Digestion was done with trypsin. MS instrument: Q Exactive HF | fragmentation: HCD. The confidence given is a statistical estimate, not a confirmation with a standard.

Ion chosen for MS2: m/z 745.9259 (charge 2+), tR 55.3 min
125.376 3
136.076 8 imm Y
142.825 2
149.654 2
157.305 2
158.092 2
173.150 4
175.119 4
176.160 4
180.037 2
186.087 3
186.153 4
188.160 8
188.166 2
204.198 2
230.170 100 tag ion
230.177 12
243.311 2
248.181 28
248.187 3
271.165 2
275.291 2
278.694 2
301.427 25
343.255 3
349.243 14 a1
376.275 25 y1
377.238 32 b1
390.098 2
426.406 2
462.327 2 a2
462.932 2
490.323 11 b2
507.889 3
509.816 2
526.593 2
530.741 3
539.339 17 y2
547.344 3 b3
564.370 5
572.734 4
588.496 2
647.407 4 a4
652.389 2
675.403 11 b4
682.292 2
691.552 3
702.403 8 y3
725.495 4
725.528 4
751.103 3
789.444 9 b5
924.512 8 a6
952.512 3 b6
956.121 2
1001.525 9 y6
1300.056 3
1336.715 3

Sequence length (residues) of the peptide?
8 residues long.

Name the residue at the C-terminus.
Residue: lysine (K).

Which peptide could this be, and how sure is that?
* (tmt)-FLGQNYYK(tmt) [very high]

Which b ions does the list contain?
b1, b2, b3, b4, b5 and b6.

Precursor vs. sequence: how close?
The m/z calculates to 745.9240, so the error is +2.5 ppm.

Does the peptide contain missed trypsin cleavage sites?
It has none.

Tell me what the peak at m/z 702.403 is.
mz=702.403; ion=y3; description=the last 3 residues (YYK), charge 1+